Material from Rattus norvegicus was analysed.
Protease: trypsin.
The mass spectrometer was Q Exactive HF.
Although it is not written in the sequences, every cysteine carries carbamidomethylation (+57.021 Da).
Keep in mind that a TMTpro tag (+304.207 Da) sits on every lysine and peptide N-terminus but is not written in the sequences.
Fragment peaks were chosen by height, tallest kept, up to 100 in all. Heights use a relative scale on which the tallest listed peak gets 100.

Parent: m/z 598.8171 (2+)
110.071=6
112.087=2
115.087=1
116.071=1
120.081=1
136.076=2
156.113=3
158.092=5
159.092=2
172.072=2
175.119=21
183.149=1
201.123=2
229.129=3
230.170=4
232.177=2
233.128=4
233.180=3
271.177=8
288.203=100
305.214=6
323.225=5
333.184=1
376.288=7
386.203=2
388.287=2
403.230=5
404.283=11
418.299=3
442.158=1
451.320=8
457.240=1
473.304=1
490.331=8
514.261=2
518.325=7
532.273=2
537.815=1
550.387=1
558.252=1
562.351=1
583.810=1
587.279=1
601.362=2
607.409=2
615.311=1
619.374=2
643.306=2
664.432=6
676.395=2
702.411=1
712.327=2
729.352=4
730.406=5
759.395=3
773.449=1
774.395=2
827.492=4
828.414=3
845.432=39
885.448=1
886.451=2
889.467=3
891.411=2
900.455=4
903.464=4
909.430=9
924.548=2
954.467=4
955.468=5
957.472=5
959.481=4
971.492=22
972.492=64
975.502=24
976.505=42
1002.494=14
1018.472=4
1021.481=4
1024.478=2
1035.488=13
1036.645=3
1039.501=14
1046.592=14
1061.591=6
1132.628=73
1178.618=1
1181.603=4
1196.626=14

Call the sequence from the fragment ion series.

Precursor m/z = 598.8171, charge = 2+, neutral mass = 1195.620 Da.

Here is the y series, read from the C-terminus and starting from water plus a proton (19.018):
y1 175.119: +156.101 = R
y2 288.203: +113.084 = L/I
y3 403.230: +115.027 = D
y4 532.273: +129.043 = E
Going from the last y ion to the whole peptide (MH+): 664.35 = an unassigned stretch

b ions in order from the N-terminus, measured from a proton (1.007):
b1 404.283: +403.276 = V with the terminal +304.21
b2 518.325: +114.042 = N
b? 909.430: +391.105 = an unassigned stretch
From the last b ion to the whole peptide (MH+, less water): 269.19 = possibly L/I + R

Across the two ladders, b 518.325 to the complement of y 532.273: 147.04 = M(+15.99)

Match = VNM[Oxidation]EDLR, mass (calc.) = 1195.619 Da. Telling L from I takes more than these masses.

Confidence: 0.99
Fragment matches: 175.119 [y1]; 288.203 [y2]; 403.230 [y3]; 532.273 [y4]; 404.283 [b1]; 518.325 [b2]; 909.430 [b5]; 158.092 [y1-NH3]; 271.177 [y2-NH3]; 386.203 [y3-NH3]; 514.261 [y4-H2O]; 615.311 [y5-CH4SO]; 729.352 [y6-CH4SO]; 601.362 [b3-CH4SO]; 730.406 [b4-CH4SO]; 845.432 [b5-CH4SO]; 891.411 [b5-H2O]; 376.288 [a1]; 490.331 [a2]; 1196.626 [parent]; 112.087 [immonium R-NH3]; 305.214 [cleaved tag]